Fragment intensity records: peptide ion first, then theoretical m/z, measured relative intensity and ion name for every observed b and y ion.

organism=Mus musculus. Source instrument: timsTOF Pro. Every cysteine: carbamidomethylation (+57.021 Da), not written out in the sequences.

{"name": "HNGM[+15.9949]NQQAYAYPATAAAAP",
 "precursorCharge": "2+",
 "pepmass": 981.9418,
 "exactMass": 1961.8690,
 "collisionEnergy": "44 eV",
 "data": [[400.219,100,"y5"],[501.267,48,"y6"],[570.209,64,"b5"],[669.357,69,"y8"],[698.267,70,"b6"],[826.326,50,"b7"],[832.420,30,"y9"],[897.363,60,"b8"],[903.457,43,"y10"],[1060.427,86,"b9"],[1066.520,41,"y11"]]}

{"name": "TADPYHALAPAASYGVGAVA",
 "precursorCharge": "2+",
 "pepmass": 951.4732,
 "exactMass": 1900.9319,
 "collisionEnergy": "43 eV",
 "data": [[636.335,59,"y7"],[723.367,25,"y8"],[756.331,73,"b7"],[869.415,27,"b8"],[940.452,100,"b9"],[962.494,52,"y11"],[1033.531,48,"y12"]]}

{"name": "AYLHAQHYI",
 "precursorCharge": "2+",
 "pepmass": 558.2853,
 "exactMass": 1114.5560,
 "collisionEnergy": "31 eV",
 "data": [[432.224,99,"y3"],[485.251,65,"b4"],[556.288,12,"b5"],[631.320,75,"y5"],[684.346,73,"b6"],[768.379,100,"y6"],[821.405,81,"b7"],[881.463,77,"y7"]]}

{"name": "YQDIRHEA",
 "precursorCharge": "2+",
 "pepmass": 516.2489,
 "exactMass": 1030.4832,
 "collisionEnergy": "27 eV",
 "data": [[407.156,30,"b3"],[512.258,36,"y4"],[625.342,51,"y5"],[676.341,39,"b5"],[740.369,100,"y6"],[813.400,14,"b6"],[868.427,47,"y7"]]}

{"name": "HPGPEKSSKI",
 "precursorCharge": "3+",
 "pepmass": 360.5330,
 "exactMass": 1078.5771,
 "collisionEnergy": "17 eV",
 "data": [[389.193,79,"b4"],[423.240,61,"y8^2+"],[434.261,64,"y4"],[471.766,67,"y9^2+"],[474.749,94,"b9^2+"],[518.236,68,"b5"],[562.356,25,"y5"],[691.398,51,"y6"],[733.363,100,"b7"],[845.473,48,"y8"]]}

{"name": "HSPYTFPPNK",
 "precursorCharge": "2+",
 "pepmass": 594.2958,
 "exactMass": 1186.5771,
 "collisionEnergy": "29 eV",
 "data": [[455.261,85,"y4"],[602.330,32,"y5"],[703.377,57,"y6"],[733.330,61,"b6"],[963.493,58,"y8"],[1050.526,100,"y9"]]}

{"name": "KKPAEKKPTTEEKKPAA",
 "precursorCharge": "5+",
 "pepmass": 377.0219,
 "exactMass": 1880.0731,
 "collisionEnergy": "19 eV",
 "data": [[386.240,92,"y4"],[437.237,53,"y8^2+"],[487.761,65,"y9^2+"],[514.335,71,"y5"],[536.288,75,"y10^2+"],[554.330,61,"b5"],[555.338,65,"b10^2+"],[600.335,67,"y11^2+"],[619.859,100,"b11^2+"],[643.377,94,"y6"],[682.425,76,"b6"],[684.380,11,"b12^2+"],[772.420,97,"y7"]]}

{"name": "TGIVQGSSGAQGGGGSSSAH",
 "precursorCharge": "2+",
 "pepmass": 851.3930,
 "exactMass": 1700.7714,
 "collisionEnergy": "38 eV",
 "data": [[314.146,40,"y3"],[371.229,82,"b4"],[401.178,41,"y4"],[488.210,32,"y5"],[499.287,38,"b5"],[545.231,44,"y6"],[556.309,40,"b6"],[602.253,44,"y7"],[643.341,41,"b7"],[659.274,47,"y8"],[716.296,100,"y9"],[730.373,36,"b8"],[787.394,40,"b9"],[844.354,47,"y10"],[858.432,19,"b10"],[915.391,30,"y11"],[972.413,50,"y12"],[986.490,29,"b11"],[1043.512,39,"b12"],[1059.445,82,"y13"],[1100.533,28,"b13"]]}

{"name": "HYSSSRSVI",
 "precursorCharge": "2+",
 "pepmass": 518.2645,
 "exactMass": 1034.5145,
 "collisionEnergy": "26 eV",
 "data": [[301.130,42,"b2"],[388.162,9,"b3"],[475.194,14,"b4"],[561.336,14,"y5"],[648.367,19,"y6"],[735.400,100,"y7"],[898.463,31,"y8"],[904.427,14,"b8"]]}

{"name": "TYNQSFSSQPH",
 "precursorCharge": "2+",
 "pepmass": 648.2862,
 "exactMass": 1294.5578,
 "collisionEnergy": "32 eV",
 "data": [[379.161,29,"b3"],[381.188,60,"y3"],[468.220,78,"y4"],[507.220,25,"b4"],[555.252,57,"y5"],[594.252,62,"b5"],[702.321,89,"y6"],[741.320,61,"b6"],[789.353,100,"y7"],[917.411,54,"y8"],[1031.454,45,"y9"],[1043.443,54,"b9"]]}

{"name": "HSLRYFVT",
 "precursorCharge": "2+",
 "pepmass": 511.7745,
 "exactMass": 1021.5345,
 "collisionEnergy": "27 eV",
 "data": [[494.283,48,"b4"],[657.347,61,"b5"],[685.367,24,"y5"],[798.451,48,"y6"],[804.415,53,"b6"],[885.483,100,"y7"],[903.484,54,"b7"]]}